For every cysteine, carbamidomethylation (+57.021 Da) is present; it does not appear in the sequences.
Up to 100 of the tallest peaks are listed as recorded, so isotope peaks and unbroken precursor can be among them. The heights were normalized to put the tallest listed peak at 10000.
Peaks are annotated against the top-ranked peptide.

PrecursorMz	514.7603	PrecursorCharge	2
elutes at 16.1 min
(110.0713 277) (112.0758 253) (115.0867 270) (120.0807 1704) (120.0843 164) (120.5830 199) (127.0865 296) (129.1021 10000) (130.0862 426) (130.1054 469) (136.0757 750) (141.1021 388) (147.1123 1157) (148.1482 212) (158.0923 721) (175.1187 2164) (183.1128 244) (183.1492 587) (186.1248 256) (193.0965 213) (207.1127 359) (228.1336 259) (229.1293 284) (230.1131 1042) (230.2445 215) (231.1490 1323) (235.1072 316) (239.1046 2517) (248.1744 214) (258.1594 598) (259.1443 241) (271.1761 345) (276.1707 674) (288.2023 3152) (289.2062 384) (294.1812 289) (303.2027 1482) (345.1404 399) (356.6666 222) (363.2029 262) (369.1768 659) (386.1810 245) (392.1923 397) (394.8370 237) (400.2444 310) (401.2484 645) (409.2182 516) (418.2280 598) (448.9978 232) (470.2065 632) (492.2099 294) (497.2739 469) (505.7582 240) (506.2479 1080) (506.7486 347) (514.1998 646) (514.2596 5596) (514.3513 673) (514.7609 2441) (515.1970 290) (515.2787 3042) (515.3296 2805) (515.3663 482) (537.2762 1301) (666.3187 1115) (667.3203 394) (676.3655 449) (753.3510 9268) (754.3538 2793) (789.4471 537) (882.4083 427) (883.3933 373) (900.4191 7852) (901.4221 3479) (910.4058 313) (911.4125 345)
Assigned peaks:
- 175.1187: y1 +R
- 409.2182: y3 +YA
- 537.2762: y4 +Q
- 666.3187: y5 +E
- 753.3510: y6 +S
- 900.4191: y7 +F
- 276.1707: b2 +KF
- 363.2029: b3 +S
- 158.0923: y1-17
- 229.1293: y2-17
- 882.4083: y7-18
- 883.3933: y7-17
- 258.1594: b2-18
- 259.1443: b2-17
- 248.1744: a2
- 505.7582: precursor-18^2
- 506.2479: precursor-17^2
- 514.7609: precursor^2
- 207.1127: internal FS-28
- 235.1072: internal FS
- 345.1404: internal SEQ
- 492.2099: internal FSEQ
- 120.0807: immonium F
- 136.0757: immonium Y
- 506.7486: precursor-17^2 iso1
- 667.3203: y5 iso1
- 754.3538: y6 iso1
- 901.4221: y7 iso1
Putative IDs:
1. KFSEQYAR | almost certain, 99%
PTMs: none | Monoisotopic mass: 1027.5087 Da | Share of listed intensity explained: 47% | Bond coverage: 6 of 7 | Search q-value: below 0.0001 | Order taken from the database: Y6-A7

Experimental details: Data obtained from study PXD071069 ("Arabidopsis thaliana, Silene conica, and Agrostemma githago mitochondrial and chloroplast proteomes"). Sample details: organism: Arabidopsis thaliana; strain: Col-0; material: purified chloroplasts from rosette leaves; time: about 9 weeks after sowing; medium: potting mix, short day (10 h light); extract: PreOmics iST lysis, S-trap tryptic digest. Protein digestion was performed with trypsin. Instrument and fragmentation method: Q Exactive HF, HCD.